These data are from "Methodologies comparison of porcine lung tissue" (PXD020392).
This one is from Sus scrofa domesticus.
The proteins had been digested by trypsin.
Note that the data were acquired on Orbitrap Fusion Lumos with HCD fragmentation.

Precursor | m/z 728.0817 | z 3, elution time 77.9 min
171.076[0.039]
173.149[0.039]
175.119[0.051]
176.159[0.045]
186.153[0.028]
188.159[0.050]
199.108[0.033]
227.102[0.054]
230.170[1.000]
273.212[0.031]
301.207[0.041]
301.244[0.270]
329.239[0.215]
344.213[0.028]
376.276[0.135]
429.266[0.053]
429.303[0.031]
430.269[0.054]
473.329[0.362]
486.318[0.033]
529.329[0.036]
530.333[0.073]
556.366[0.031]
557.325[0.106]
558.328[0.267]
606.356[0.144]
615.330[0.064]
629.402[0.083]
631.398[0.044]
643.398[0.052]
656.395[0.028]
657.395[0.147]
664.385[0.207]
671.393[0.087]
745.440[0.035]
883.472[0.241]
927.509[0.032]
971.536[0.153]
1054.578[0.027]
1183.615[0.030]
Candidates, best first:
#1 [+229.1629]-VPESK[+229.1629]PDPENGTPK[+229.1629] [0.99]
Mods: a TMT 6/10/11-plex tag on the N-terminus, a TMT 6/10/11-plex tag on K5 and a TMT 6/10/11-plex tag on K14; Molecular formula: C88[13C]12H163N20[15N]3O30; Monoisotopic mass: 2181.2250 Da; Error: -0.8 ppm; Matched intensity: 62%; Backbone bonds with an ion: 7 of 13; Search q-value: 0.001; Neutral mass: 2181.223 Da
Peak annotations: 376.28 -> y1; 473.33 -> y2; 631.40 -> y4; 745.44 -> y5; 971.54 -> y7; 1183.62 -> y9; 927.51 -> y13++; 329.24 -> b1; 606.36 -> b7++; 556.37 -> y3-H2O; 301.24 -> a1; 671.39 -> int. PESK[+229.1629]; 883.47 -> int. PESK[+229.1629]PD; 230.17 -> cleaved tag